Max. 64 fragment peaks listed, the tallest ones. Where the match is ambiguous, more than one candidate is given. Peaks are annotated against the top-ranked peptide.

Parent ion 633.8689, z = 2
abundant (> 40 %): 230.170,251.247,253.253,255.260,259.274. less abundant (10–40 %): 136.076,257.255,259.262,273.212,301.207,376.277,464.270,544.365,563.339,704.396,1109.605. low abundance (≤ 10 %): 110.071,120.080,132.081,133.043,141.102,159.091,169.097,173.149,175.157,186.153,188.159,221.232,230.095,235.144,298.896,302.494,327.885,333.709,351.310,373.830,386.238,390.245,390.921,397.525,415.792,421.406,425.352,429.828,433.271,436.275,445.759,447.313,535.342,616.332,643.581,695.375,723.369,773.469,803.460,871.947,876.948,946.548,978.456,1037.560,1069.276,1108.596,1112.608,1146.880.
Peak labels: 230.170 -> tag ion | 544.365 -> y3 | 301.207 -> b1 | 464.270 -> b2 | 563.339 -> b3 | 273.212 -> a1 | 136.076 -> imm. Y | 704.396 -> y4 | 376.277 -> y1 | 723.369 -> b4 | 436.275 -> a2 | 535.342 -> a3 | 133.043 -> imm. C(cam) | 695.375 -> a4 | 803.460 -> y5 | 447.313 -> y2
Peptide call: [+229.1629]-AYVC[+57.0215]PAK[+229.1629]
Certainty: 0.99
PTMs: a TMT 6/10/11-plex tag on the N-terminus, carbamidomethylation on C4 and a TMT 6/10/11-plex tag on K7
Theoretical neutral mass: 1265.7208 Da
Precursor error: +2.0 ppm
Intensity explained: 35%
Bonds covered: 6 of 6
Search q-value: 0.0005
Taxon: Mytilus galloprovincialis
Observed mass: 1265.723 Da

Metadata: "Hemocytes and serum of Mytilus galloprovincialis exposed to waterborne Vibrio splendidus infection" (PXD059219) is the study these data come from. Species of origin: Mytilus galloprovincialis. Recorded for this sample: run type: fraction series; material: hemocytes; tmt mix: 5 control and 5 Vibrio splendidus infected pools; fraction: high pH fraction 6. Protease used: trypsin. The experiment used LTQ Orbitrap Elite as its mass spectrometer.